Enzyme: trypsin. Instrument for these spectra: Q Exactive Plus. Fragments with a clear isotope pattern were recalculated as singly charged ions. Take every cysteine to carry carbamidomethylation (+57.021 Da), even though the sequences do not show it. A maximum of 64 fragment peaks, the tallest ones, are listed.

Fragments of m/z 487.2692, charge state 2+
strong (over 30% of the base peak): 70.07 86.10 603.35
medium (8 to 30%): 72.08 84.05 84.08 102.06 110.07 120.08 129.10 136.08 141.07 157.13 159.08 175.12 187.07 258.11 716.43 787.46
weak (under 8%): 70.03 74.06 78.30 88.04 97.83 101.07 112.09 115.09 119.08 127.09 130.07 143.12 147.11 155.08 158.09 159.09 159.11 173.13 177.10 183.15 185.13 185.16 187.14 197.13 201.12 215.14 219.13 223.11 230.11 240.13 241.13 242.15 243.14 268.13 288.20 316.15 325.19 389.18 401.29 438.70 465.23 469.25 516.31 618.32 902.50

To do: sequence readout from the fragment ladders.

The neutral mass of the precursor (m/z 487.2692, 2+) is 972.524 Da.

y fragments, read from the C-terminus, starting with one water and one proton (19.018):
y1 175.12: +156.10 = R
y2 288.20: +113.08 = L/I
y3 401.29: +113.09 = L/I
y4 516.31: +115.02 = D
y5 603.35: +87.04 = S
y6 716.43: +113.08 = L/I
y7 787.46: +71.03 = A
y8 902.50: +115.04 = D
Final y -> MH+: 71.03 = A

b series, reading in from the N-terminus, initial value a proton (1.007):
b(n) 187.07: +186.06 = a gap that fits W, or A + D, or E + G (order open)
b(n) 258.11: +71.04 = A

The peptide that matches is ADALSDLLR, with a calculated mass of 972.524 Da. Note that the steps do not separate L from I.

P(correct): 99%
Labelled peaks:
| m/z | ion |
|---|---|
| 175.12 | y1 +R |
| 288.20 | y2 +L |
| 401.29 | y3 +L |
| 516.31 | y4 +D |
| 603.35 | y5 +S |
| 716.43 | y6 +L |
| 787.46 | y7 +A |
| 902.50 | y8 +D |
| 187.07 | b2 +AD |
| 258.11 | b3 +A |
| 158.09 | y1-NH3 |
| 159.08 | a2 |
| 230.11 | a3 |
| 157.13 | internal AL-CO |
| 173.13 | internal LS-CO |
| 185.13 | internal AL |
| 201.12 | internal LS |
| 316.15 | internal LSD |
| 86.10 | imm L/I |
| 88.04 | imm D |
| 112.09 | imm R-NH3 |